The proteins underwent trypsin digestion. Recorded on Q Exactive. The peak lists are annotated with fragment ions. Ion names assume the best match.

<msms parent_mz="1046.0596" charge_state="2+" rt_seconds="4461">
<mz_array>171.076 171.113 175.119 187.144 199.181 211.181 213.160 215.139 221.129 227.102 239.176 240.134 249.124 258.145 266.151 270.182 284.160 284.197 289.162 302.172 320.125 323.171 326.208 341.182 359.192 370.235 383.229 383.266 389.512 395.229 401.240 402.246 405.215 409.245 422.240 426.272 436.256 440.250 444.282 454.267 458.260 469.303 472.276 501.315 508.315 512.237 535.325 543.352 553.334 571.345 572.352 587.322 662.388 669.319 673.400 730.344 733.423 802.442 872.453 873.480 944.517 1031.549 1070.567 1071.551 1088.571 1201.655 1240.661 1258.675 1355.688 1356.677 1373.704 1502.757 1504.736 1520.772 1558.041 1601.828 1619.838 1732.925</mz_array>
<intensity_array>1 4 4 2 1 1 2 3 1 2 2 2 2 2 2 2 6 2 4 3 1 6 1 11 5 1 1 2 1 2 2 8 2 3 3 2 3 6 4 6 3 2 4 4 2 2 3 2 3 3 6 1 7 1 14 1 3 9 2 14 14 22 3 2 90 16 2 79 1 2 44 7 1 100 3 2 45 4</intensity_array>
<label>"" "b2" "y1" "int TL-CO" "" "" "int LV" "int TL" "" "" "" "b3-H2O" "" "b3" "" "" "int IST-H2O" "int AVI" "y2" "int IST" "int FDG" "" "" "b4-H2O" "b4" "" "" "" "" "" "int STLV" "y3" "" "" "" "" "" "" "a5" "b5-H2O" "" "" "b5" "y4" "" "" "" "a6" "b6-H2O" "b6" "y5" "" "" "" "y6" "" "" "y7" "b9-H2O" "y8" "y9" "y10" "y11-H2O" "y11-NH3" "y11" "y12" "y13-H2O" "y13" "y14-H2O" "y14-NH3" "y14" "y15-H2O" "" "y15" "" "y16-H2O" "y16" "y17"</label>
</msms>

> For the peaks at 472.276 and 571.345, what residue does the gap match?
The distance between the peaks is 99.069, which fits the residue mass of valine (V), 99.068.

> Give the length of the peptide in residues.
Its length is 21 residues.

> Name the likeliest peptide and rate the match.
GISTLVFDGIGSAAETAVINR, probability 99%

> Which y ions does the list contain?
y1, y2, y3, y4, y5, y6, y7, y8, y9, y10, y11, y12, y13, y14, y15, y16 and y17.

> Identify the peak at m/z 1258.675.
m/z 1258.675 is identified as y13, representing the last 13 residues (GIGSAAETAVINR), charge 1+.

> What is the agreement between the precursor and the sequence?
Calculation gives m/z 1046.0577, hence an error of +1.8 ppm.

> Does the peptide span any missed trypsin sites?
No.